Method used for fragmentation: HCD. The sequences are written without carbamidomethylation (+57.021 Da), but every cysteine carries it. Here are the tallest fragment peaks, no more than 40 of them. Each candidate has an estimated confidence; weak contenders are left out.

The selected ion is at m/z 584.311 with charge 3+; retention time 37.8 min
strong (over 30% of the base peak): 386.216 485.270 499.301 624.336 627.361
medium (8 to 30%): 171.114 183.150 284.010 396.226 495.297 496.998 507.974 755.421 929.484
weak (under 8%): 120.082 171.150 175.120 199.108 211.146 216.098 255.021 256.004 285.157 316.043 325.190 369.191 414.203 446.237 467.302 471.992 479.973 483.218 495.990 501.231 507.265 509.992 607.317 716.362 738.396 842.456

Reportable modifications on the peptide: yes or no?
None.

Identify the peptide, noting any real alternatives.
PINAVEPTSSQQIPNR (99%)

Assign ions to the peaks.
internal-AV (171.114); y1 (175.120); a2 (183.150); internal-PT (199.108); b2 (211.146); internal-SQ (216.098); internal-NAV (285.157); b3 (325.190); y3-NH3 (369.191); y3 (386.216); b4 (396.226); internal-NAVE (414.203); a5 (467.302); b5 (495.297); y4 (499.301); internal-PTSSQ (501.231); b6-NH3 (607.317); b6 (624.336); y5 (627.361); y6-NH3 (738.396); y6 (755.421); y7 (842.456); y8 (929.484)

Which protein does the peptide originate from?
Probable methyltransferase-like protein 25 (METTL25, Q8N6Q8), residues 319 to 334.

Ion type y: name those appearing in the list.
y1, y3, y4, y5, y6, y7 and y8.

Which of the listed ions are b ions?
b2, b3, b4, b5 and b6.